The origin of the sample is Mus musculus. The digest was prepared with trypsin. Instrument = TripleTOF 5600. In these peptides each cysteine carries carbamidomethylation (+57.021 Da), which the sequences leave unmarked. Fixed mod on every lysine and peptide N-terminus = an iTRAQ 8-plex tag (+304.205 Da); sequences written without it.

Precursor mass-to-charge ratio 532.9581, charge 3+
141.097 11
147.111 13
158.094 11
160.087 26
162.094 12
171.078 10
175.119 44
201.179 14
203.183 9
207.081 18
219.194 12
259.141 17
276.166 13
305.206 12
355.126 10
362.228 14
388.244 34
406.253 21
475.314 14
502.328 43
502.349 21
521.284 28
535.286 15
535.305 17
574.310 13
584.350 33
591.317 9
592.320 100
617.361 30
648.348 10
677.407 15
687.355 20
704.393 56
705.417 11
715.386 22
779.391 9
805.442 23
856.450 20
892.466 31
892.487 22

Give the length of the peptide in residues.
A total of 12 residues.

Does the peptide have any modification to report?
None.

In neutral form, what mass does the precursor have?
1595.852 Da, the result of (m/z minus 1.00728) times 3.

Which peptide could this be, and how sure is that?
{"TEGISTSDIITR": "confident"}

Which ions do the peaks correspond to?
158.09 y(1)-NH3, 175.12 y(1), 259.14 y(2)-NH3, 276.17 y(2), 406.25 b(1), 502.33 y(4), 535.31 b(2), 574.31 b(3)-H2O, 592.32 b(3), 617.36 y(5), 687.36 y(6)-NH3, 704.39 y(6), 705.42 b(4), 805.44 y(7), 892.47 y(8)

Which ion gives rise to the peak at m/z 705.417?
The signal at m/z 705.417 is annotated b(4): the first 4 residues (TEGI), charge 1+.

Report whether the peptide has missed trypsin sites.
No, none.

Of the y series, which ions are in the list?
y1, y2, y4, y5, y6, y7 and y8.

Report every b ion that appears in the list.
b1, b2, b3 and b4.